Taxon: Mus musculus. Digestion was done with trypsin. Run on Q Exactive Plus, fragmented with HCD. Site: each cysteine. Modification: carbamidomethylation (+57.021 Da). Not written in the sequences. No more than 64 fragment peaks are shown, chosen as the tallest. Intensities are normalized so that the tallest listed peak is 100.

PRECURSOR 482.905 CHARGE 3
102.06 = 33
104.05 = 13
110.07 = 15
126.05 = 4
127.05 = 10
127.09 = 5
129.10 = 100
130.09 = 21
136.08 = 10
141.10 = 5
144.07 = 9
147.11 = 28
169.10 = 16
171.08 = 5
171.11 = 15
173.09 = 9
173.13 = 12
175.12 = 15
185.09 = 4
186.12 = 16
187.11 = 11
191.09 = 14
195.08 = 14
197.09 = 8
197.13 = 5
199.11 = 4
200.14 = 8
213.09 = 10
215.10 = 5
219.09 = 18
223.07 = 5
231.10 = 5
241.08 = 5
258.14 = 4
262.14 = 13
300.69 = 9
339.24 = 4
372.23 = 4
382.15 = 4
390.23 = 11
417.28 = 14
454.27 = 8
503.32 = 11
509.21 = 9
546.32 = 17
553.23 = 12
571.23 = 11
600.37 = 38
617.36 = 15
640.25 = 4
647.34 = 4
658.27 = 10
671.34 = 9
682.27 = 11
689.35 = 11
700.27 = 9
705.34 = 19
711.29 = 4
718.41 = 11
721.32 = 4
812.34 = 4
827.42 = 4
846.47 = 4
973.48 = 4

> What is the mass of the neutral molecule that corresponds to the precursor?
Applying (m/z − 1.00728) × 3 yields 1445.693 Da.

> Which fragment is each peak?
147.11 = y1 +K, 417.28 = y4 +AAK, 546.32 = y5 +E, 617.36 = y6 +A, 718.41 = y7 +T, 846.47 = y9 +GA, 199.11 = b2 +TP, 658.27 = b7, 129.10 = y1-H2O, 130.09 = y1-NH3, 640.25 = b7-H2O, 711.29 = b8-H2O, 812.34 = b9-H2O, 171.11 = a2, 102.06 = immonium E

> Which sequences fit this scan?
TPGDTEGATAEAAKK - strong

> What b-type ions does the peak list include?
b2 and b7.

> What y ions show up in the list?
y1, y4, y5, y6, y7 and y9.